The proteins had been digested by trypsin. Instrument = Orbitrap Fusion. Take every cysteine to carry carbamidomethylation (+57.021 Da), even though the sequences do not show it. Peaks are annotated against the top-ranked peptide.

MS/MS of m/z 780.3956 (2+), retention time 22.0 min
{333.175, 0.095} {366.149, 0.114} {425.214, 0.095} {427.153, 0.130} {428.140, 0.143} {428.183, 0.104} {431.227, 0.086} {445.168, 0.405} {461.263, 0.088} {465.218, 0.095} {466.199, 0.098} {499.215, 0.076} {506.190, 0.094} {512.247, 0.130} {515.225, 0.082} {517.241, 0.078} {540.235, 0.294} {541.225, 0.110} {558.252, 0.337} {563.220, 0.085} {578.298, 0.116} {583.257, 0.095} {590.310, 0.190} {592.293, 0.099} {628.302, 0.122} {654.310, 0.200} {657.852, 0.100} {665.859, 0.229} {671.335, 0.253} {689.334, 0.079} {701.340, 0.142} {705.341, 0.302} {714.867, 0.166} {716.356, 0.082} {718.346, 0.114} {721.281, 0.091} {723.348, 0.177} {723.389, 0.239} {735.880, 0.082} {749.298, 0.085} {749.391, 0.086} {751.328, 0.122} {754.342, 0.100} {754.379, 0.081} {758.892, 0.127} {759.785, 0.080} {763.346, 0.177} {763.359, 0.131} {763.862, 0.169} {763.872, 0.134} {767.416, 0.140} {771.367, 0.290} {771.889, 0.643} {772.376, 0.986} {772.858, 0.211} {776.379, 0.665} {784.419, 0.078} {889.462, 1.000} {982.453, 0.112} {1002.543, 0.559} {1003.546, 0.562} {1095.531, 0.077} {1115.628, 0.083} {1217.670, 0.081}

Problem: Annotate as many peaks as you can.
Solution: 333.175 -> y3, 427.153 -> b4-H2O, 428.140 -> b4-NH3, 445.168 -> b4, 540.235 -> b5-H2O, 541.225 -> b5-NH3, 558.252 -> b5, 590.310 -> y5, 654.310 -> b6-NH3, 665.859 -> y12++, 671.335 -> b6, 705.341 -> y6, 771.889 -> prec-NH3++, 776.379 -> y7, 784.419 -> b7, 889.462 -> y8, 1002.543 -> y9, 1003.546 -> y9 isotope, 1115.628 -> y10

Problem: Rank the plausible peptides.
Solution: DNNTLLIADEKADK (confidence 99%)
Further peaks fit a co-eluting peptide: NHNVIFENSAEASK, charge 2, m/z 780.37; its peaks: 366.149 -> b3, 465.218 -> b4, 592.293 -> y6, 982.453 -> y9, 1095.531 -> y10